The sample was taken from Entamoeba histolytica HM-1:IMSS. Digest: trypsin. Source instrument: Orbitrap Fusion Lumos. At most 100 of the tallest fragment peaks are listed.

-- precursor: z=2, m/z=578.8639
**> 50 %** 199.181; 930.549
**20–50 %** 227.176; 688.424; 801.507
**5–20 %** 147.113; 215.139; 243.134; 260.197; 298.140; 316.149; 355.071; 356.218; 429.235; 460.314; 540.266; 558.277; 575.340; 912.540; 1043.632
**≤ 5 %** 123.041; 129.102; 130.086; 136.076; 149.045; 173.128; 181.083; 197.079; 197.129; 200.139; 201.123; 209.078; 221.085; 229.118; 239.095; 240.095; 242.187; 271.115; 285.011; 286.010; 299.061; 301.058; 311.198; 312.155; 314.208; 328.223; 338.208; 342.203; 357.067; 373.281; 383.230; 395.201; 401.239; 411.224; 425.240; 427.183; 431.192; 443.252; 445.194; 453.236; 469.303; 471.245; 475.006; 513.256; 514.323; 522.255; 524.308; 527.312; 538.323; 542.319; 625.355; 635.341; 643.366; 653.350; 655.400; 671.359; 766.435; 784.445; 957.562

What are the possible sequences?
LIELLDSLLK
Posterior probability: 0.99

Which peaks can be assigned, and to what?
129.102 y1-H2O; 130.086 y1-NH3; 147.113 y1; 173.128 SL-CO internal; 199.181 a2; 201.123 SL internal; 215.139 IE-CO internal; 227.176 b2; 229.118 LD internal; 242.187 y2-H2O; 243.134 IE internal; 260.197 y2; 298.140 LDS-H2O internal; 314.208 SLL internal; 316.149 LDS internal; 328.223 a3; 338.208 b3-H2O; 342.203 LLD internal; 356.218 b3; 373.281 y3; 429.235 LLDS internal; 460.314 y4; 469.303 b4; 471.245 ELLD internal; 575.340 y5; 688.424 y6; 766.435 b7-H2O; 784.445 b7; 801.507 y7; 912.540 y8-H2O; 930.549 y8; 1043.632 y9

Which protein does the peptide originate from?
J domain-containing protein (EHI_188910, C4M2V8), residues 856 to 865; it is shared, with other genes numbering 1.

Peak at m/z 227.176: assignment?
That peak, m/z 227.176, is b2: the first 2 residues (LI), charge 1+.

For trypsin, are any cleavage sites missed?
None.

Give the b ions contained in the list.
b2, b3, b4 and b7.